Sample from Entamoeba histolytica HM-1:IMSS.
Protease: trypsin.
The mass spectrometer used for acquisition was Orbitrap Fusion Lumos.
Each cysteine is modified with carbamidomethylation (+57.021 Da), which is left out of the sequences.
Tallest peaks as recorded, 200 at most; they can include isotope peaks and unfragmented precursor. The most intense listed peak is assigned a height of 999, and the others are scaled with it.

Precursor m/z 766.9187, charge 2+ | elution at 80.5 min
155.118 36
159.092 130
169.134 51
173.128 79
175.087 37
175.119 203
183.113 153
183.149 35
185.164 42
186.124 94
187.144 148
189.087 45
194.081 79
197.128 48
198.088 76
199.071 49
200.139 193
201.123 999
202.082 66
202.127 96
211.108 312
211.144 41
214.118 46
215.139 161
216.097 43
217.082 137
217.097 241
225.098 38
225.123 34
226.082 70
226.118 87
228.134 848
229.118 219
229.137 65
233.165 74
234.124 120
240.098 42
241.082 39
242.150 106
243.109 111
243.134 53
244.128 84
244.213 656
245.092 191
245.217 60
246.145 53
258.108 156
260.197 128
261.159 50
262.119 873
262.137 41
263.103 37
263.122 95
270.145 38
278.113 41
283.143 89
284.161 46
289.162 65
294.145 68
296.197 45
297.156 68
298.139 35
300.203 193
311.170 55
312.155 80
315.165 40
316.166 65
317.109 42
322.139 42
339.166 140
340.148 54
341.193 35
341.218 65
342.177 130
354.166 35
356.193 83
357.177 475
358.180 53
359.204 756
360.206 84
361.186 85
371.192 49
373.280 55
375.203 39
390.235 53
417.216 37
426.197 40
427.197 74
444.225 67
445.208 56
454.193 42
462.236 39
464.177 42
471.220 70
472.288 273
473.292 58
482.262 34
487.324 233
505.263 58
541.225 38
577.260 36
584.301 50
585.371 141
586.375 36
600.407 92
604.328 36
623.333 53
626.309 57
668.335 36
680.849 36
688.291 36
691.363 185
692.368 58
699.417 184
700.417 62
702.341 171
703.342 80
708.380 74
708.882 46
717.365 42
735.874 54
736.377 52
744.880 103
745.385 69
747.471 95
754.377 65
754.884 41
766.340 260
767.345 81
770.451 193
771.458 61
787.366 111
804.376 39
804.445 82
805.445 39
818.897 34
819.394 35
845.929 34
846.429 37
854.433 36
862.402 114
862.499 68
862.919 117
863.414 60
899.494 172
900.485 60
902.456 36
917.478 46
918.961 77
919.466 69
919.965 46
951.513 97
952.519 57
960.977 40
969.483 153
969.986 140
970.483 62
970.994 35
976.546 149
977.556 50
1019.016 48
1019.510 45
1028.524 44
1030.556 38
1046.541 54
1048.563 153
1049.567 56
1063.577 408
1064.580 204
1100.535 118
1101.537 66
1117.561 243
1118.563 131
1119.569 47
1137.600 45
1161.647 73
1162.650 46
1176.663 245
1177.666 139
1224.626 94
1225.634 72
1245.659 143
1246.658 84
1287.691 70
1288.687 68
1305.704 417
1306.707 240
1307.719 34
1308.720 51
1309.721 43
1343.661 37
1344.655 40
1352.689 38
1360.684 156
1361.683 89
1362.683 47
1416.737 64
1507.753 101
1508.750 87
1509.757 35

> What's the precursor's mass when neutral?
The expression (m/z − 1.00728) × 2 evaluates to 1531.823 Da.

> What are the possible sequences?
VQELSNDFINLLK
Conf.: near certain, 99%

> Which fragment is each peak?
200.14 (a2) | 211.11 (b2-NH3) | 228.13 (b2) | 229.14 (b2 iso1) | 260.20 (y2) | 297.16 (int. LSN-H2O) | 315.17 (int. LSN) | 317.11 (int. SND) | 339.17 (b3-H2O) | 340.15 (b3-NH3) | 341.22 (int. INL) | 357.18 (b3) | 358.18 (b3 iso1) | 371.19 (int. QEL) | 373.28 (y3) | 375.20 (int. FIN) | 464.18 (int. SNDF) | 487.32 (y4) | 600.41 (y5) | 708.38 (y12-H2O++) | 708.88 (y12-H2O++ iso1) | 747.47 (y6) | 862.50 (y7) | 976.55 (y8) | 977.56 (y8 iso1) | 1063.58 (y9) | 1064.58 (y9 iso1) | 1176.66 (y10) | 1177.67 (y10 iso1) | 1287.69 (y11-H2O) | 1288.69 (y11-H2O iso1) | 1305.70 (y11) | 1306.71 (y11 iso1) | 1307.72 (y11 iso2) | 1308.72 (y11 iso3) | 1416.74 (y12-NH3)